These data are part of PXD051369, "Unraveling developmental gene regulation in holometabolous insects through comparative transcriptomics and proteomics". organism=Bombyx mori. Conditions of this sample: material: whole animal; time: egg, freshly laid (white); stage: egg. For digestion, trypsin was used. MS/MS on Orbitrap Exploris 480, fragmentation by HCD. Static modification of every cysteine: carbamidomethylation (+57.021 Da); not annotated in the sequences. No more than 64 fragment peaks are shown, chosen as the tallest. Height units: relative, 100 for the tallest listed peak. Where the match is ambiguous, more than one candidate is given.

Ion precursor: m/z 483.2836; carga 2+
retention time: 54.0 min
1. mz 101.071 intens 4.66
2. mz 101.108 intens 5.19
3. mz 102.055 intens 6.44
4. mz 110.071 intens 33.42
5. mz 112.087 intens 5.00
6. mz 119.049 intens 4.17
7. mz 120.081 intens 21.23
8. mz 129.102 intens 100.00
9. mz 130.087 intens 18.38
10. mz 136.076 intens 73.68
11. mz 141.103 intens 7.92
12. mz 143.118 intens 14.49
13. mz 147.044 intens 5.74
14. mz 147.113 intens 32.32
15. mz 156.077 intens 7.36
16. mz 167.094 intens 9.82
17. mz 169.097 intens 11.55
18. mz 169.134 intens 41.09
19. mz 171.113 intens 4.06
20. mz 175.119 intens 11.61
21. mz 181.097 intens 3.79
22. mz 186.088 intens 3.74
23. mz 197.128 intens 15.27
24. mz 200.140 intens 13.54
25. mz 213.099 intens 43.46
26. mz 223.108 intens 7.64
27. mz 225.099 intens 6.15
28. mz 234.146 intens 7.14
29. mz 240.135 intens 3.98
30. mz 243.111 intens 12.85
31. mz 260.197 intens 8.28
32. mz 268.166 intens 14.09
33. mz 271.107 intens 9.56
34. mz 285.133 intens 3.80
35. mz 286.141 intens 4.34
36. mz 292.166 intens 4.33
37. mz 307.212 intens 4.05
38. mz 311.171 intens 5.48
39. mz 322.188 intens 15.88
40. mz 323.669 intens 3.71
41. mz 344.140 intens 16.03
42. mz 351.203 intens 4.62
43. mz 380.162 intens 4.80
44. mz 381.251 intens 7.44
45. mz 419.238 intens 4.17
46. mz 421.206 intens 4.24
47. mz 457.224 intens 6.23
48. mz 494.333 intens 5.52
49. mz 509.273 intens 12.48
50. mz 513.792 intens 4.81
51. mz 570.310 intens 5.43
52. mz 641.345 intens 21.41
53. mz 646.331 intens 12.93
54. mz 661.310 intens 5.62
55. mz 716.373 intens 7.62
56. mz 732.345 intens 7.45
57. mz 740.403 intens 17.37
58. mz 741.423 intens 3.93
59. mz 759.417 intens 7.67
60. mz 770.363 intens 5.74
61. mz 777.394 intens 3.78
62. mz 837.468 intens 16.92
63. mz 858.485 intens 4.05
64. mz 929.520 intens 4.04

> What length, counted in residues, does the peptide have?
Number of residues: 9.

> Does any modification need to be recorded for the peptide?
No reportable modification.

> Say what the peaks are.
y(2) +HG (213.099), y(3) +M (344.140), y(4) +L (457.224), y(5) +L (570.310), y(6) +A (641.345), y(8) +PV (837.468), y(8)++ (419.238), b(3)-H2O (307.212), a(1) (101.108), int(PVA) (268.166), int(PVAL) (381.251), int(PVALL) (494.333), imm H (110.071)

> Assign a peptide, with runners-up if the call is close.
KPVALLMHG
Confidence: almost certain, 99%
Close rivals: none

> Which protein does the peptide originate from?
Egg-specific protein (693022, Q17219), residues 233 to 241.

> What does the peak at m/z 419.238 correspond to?
The peak at m/z 419.238 is the ion y(8)++, which here means the last 8 residues (PVALLMHG), charge 2+.

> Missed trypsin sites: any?
None present.